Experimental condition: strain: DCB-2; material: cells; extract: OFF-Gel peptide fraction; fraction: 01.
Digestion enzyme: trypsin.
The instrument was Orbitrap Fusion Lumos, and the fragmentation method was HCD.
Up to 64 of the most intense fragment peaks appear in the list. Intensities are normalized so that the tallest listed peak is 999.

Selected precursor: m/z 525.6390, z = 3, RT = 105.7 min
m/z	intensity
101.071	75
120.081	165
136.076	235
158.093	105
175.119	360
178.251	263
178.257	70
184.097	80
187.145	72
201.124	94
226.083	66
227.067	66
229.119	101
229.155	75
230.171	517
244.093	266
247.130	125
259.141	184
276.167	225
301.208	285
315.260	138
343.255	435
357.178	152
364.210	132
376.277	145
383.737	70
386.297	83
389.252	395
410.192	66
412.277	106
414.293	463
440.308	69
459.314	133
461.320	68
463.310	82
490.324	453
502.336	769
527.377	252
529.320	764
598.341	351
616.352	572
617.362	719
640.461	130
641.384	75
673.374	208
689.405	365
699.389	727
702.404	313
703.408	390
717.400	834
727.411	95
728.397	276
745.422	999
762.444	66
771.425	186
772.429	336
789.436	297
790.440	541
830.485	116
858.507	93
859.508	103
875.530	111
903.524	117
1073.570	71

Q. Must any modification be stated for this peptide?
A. Yes. What should be reported: a TMT 6/10/11-plex tag on the N-terminus.

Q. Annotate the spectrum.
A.
- y1 +R, 175.119
- y2 +T, 276.167
- y3 +L, 389.252
- y4 +I, 502.336
- y5 +D, 617.362
- y6 +Q, 745.422
- y7 +I, 858.507
- b1 +[+229.1629]-A, 301.208
- b2 +I, 414.293
- b3 +D, 529.320
- b4 +S, 616.352
- b5 +T, 717.400
- b6 +I, 830.485
- b8 +QD, 1073.570
- y1-NH3, 158.093
- y2-NH3, 259.141
- y6-H2O, 727.411
- y6-NH3, 728.397
- y6-H2O 2+, 364.210
- b4-H2O, 598.341
- b5-H2O, 699.389
- a2, 386.297
- a5, 689.405
- internal ID-CO, 201.124
- internal ID, 229.119
- internal QD, 244.093
- internal IQD, 357.178
- imm. Q, 101.071
- whole tag, 230.171

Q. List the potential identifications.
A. [+229.1629]-AIDSTIQDILTR
Est. probability: 99%

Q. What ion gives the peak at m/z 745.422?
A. m/z 745.422 is assigned as y6, that is, the last 6 residues (QDILTR), charge 1+.

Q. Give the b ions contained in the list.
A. b1, b2, b3, b4, b5, b6 and b8.

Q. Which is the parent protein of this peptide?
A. Valine--tRNA ligase (valS, B8FVG4), residues 59 to 70.